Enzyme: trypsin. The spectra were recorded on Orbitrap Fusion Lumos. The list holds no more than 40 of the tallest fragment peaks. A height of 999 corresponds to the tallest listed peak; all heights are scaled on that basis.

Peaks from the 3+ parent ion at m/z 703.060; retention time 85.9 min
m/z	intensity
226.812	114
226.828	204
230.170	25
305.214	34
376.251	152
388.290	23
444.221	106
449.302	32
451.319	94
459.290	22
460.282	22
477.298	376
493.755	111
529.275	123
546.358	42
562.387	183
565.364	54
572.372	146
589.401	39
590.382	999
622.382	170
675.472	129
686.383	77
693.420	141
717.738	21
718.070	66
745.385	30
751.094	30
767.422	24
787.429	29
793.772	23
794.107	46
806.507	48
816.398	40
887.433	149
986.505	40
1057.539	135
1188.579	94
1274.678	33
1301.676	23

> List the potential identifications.
NYRPVADAVAMLLAGNK(+304.21)
Assignment confidence: 99%

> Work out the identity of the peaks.
305.21	cleaved tag
444.22	b8^2+
451.32	y1
493.76	b9^2+
529.28	b10^2+
565.36	y2
622.38	y3
693.42	y4
806.51	y5
816.40	b7
887.43	b8
986.51	b9
1057.54	b10
1188.58	b11
1301.68	b12

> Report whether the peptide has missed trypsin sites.
None were missed.

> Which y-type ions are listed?
y1, y2, y3, y4 and y5.

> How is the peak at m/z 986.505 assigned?
m/z 986.505 = b9; the first 9 residues (NYRPVADAV), charge 1+.